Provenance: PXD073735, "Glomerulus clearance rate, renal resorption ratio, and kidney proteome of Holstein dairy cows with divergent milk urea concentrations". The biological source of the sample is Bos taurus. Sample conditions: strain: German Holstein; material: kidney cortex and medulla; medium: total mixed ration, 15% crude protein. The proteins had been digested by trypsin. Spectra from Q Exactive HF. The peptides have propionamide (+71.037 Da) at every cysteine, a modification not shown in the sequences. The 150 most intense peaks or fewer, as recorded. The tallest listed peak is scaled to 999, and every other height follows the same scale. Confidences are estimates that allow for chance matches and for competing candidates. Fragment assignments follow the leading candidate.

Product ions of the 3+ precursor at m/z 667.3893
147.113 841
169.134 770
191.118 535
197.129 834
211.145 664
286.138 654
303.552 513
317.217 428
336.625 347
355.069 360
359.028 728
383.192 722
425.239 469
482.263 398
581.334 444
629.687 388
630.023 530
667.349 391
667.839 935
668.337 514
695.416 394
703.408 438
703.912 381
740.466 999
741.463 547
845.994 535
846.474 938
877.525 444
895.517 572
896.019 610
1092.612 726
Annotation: 147.113: y1, 317.217: y3, 740.466: y7, 877.525: y8, 1092.612: y10, 703.408: y13++, 895.517: y17++, 211.145: b2, 425.239: b4, 169.134: internal PV-CO, 197.129: internal PV, 286.138: internal VDA, 383.192: internal PVDA, 482.263: internal PVDAV, 703.912: y13++ M+1, 741.463: y7 M+1, 896.019: y17++ M+1
Top candidate: LPVDAVVTLSQHPNIVGIK (0.99)
Mods: none | Elemental formula: C91H154N24O26 | Bonds covered: 8 of 18 | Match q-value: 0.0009 | Protein match: 4-hydroxy-2-oxoglutarate aldolase, mitochondrial (HOGA1, Q0P5I5) | Protein positions: 178-196